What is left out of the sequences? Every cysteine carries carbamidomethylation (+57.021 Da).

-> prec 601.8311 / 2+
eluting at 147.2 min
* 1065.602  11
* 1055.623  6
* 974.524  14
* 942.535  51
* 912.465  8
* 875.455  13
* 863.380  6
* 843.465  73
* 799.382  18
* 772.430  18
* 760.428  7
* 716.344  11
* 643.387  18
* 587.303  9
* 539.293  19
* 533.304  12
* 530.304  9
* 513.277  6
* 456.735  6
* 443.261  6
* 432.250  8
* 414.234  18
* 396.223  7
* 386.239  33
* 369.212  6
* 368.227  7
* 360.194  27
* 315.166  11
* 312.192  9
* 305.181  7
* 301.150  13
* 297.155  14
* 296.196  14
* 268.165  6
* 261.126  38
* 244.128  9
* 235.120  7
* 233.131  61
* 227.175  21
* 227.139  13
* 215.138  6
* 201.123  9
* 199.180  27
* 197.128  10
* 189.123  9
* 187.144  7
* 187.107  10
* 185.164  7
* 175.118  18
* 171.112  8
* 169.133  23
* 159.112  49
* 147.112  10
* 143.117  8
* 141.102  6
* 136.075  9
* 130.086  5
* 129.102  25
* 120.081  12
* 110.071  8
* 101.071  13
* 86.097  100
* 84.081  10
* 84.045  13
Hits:
1. M[+15.9949]LVAELNQLR 99%
Modifications: oxidation on M1 | Molecular formula: C51H91N15O16S | Monoisotopic mass: 1201.6489 Da | Share of listed intensity explained: 47% | Backbone bonds with an ion: 7 of 9 | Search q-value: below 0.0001 | Source protein: Glial fibrillary acidic protein (gfap, Q58EE9) | Location: 108-117 | Species: Danio rerio | Observed mass: 1201.648 Da | Order not shown by the fragments: N7-L9
Labelled peaks:
- 84.045: immonium E-H2O
- 86.097: immonium L/I
- 101.071: immonium Q
- 143.117: VA-CO internal
- 171.112: VA internal
- 175.118: y1
- 197.128: b2-CH4SO
- 233.131: a2
- 261.126: b2
- 296.196: b3-CH4SO
- 360.194: b3
- 513.277: y4-NH3
- 530.304: y4
- 643.387: y5
- 772.430: y6
- 843.465: y7
- 942.535: y8
- 1055.623: y9
Probably mixed in: ILVDQVTGISR (2+, m/z 600.85): b2 227.175, y5 533.304, y7 760.428, y8 875.455, y9 974.524

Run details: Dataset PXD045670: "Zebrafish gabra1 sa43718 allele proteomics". Derived from Danio rerio. The sample: material: whole brain homogenate. enzyme=trypsin. Spectra from Q Exactive.